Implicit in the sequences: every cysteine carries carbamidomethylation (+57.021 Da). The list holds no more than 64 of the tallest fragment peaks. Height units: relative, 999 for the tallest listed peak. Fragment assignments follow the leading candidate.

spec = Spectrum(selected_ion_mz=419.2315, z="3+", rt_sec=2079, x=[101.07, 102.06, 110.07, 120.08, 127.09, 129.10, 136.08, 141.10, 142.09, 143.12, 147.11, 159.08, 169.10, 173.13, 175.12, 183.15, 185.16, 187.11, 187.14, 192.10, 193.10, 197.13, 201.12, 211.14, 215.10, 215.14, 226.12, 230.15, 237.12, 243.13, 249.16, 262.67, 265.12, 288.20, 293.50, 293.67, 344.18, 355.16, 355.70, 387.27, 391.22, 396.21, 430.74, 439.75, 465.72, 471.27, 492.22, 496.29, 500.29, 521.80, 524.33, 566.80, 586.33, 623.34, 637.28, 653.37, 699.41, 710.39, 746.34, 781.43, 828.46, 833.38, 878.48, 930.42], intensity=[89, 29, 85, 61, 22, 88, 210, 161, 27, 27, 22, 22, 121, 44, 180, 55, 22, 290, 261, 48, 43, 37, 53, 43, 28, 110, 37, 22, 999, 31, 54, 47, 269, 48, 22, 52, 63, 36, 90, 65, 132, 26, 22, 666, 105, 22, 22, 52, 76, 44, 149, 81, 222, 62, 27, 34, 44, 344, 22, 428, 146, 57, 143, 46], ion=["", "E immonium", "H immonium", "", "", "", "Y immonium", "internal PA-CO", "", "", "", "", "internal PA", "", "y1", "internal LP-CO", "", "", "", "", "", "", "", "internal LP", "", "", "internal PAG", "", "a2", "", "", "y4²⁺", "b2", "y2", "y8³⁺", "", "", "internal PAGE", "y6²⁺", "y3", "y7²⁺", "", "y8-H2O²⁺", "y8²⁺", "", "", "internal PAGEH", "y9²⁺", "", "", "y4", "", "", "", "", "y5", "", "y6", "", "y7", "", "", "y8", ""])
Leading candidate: TYLPAGEHVLR
Confidence in the match: firm
Modified residues: none
Error: +0.5 ppm
Share of listed intensity explained: 64%
Backbone bonds with an ion: 9 of 10
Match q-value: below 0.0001
Protein: Uracil-DNA glycosylase (ung, A0A9R0NTB0)
Order not fixed by the main ion series: T1-Y2

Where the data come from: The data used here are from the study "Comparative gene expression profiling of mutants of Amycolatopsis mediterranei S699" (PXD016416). The sample was obtained from Amycolatopsis mediterranei S699. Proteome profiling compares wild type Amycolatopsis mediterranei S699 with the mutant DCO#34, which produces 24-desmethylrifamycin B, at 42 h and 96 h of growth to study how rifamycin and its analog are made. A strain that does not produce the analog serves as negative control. The peptides come from proteins digested with trypsin. MS used: Q Exactive.